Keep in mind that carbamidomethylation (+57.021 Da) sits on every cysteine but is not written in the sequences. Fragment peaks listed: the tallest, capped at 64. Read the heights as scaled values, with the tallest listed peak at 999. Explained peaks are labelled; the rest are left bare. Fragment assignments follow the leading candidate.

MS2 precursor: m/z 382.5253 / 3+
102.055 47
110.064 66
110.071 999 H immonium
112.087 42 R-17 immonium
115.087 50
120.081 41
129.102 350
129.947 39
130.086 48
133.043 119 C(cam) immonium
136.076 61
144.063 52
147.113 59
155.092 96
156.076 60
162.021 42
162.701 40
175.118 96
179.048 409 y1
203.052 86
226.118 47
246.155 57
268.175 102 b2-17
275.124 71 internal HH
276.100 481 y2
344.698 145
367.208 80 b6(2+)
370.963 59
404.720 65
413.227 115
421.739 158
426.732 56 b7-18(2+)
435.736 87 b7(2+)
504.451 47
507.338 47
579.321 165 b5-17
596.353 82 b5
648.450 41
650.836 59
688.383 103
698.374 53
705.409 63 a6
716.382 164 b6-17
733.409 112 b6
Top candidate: KRVPDHHPC
ID confidence: secure, 98%
PTMs: only the fixed ones | Chemical formula: C48H76N18O13S | Calculated mass: 1144.5560 Da | Error: -1.7 ppm | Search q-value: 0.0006 | Species: Homo sapiens | Measured neutral mass: 1144.554 Da

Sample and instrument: The sample is from Homo sapiens. Sample conditions: treatment: untreated. Proteins were digested with trypsin. Note that the data were acquired on Orbitrap Exploris 240 with HCD fragmentation.